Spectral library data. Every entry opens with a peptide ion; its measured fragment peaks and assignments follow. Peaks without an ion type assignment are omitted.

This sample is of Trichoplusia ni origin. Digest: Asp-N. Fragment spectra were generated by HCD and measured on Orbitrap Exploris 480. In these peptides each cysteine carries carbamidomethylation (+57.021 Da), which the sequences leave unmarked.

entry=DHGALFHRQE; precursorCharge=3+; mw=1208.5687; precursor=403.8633
#1 120.081	1000 <Imm-F>
#2 225.098	354 <a2>
#3 242.150	88 <int(GAL)>
#4 253.093	693 <b2>
#5 266.125	92 <int(HGA)>
#6 276.630	56 <y4-NH3^2>
#7 285.144	339 <y4^2>
#8 310.115	214 <b3>
#9 353.158	52 <a4>
#10 358.679	174 <y5^2>
#11 363.144	110 <b4-H2O>
#12 365.521	325 <y9^3>
#13 379.211	62 <int(HGAL)>
#14 381.152	338 <b4>
#15 397.860	95 <p-H2O^3>
#16 398.194	111 <p-H2O^3 13C>
#17 432.219	389 <y3>
#18 470.738	62 <y8-NH3^2>
#19 479.249	206 <y8^2>
#20 494.235	236 <b5>
#21 551.271	57 <y4-H2O>
#22 552.257	80 <y4-NH3>
#23 569.280	784 <y4>
#24 641.307	83 <b6>
#25 716.348	354 <y5>
#26 829.432	56 <y6>
#27 900.469	56 <y7>
Confidence in the match: firm

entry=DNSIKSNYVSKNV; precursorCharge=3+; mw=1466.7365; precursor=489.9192
#1 136.076	1000 <Imm-Y>
#2 202.083	182 <a2>
#3 212.067	133 <b2-H2O>
#4 213.051	87 <b2-NH3>
#5 216.135	447 <int(KS)>
#6 230.077	269 <b2>
#7 232.130	197 <y2>
#8 299.099	100 <b3-H2O>
#9 317.110	75 <b3>
#10 330.177	99 <int(KSN)>
#11 360.228	114 <y3>
#12 365.146	157 <int(SNY)>
#13 412.183	90 <b4-H2O>
#14 447.257	512 <y4>
#15 546.324	130 <y5>
#16 741.354	102 <b7-H2O>
#17 742.337	103 <b7-NH3>
#18 759.368	125 <b7>
#19 922.429	60 <b8>
Confidence in the match: firm